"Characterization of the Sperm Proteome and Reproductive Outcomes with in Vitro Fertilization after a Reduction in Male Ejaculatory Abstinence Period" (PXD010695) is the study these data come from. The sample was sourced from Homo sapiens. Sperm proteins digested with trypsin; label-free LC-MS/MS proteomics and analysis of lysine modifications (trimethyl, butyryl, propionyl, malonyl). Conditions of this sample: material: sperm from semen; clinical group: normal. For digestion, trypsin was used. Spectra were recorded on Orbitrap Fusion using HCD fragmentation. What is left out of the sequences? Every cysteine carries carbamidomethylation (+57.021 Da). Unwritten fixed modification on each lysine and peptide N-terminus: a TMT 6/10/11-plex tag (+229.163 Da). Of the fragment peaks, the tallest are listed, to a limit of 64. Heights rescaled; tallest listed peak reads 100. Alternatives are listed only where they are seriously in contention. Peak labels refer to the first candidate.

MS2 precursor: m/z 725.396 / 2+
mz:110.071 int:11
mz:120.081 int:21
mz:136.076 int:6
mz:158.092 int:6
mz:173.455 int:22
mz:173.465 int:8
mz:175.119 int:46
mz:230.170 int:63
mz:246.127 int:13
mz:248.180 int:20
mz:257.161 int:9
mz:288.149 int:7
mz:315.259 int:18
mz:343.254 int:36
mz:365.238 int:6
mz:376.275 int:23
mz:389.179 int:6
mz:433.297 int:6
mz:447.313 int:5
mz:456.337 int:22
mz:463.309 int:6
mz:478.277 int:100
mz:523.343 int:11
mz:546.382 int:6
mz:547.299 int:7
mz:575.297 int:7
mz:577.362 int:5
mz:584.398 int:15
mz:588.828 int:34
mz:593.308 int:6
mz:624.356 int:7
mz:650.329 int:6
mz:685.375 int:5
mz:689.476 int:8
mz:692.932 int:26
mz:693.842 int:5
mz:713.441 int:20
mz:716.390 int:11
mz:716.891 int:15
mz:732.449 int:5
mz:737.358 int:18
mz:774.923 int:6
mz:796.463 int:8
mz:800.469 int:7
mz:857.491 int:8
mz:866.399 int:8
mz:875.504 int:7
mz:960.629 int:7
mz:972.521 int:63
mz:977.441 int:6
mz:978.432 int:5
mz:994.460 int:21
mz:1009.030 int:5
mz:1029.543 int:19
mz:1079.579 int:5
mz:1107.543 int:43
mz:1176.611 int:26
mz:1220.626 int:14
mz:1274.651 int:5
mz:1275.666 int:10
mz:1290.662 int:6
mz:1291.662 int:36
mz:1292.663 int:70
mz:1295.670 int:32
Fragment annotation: {"175.119": "y1 +R", "478.277": "y4 +GFV", "593.308": "y5 +N[+0.9840]", "650.329": "y6 +G", "737.358": "y7 +S", "866.399": "y8 +E", "994.460": "y9 +Q", "1107.543": "y10 +L", "343.254": "b1 +L", "456.337": "b2 +L", "584.398": "b3 +Q", "713.441": "b4 +E", "800.469": "b5 +S", "857.491": "b6 +G", "972.521": "b7 +N[+0.9840]", "1029.543": "b8 +G", "1176.611": "b9 +F", "158.092": "y1-NH3", "257.161": "y2-NH3", "977.441": "y9-NH3", "315.259": "a1", "716.390": "prec-H2O++", "716.891": "prec-NH3++", "120.081": "F immonium", "230.170": "tag ion"}
Putative peptide: LLQESGN[+0.9840]GFVR - 99%
PTMs: deamidation on N7; Elemental formula: C61[13C]4H105N16[15N]O20; Matched intensity: 56%; Bonds covered: 10 of 10; From protein: 1-phosphatidylinositol 4,5-bisphosphate phosphodiesterase delta-1 (PLCD1, P51178); Order not fixed by the main ion series: none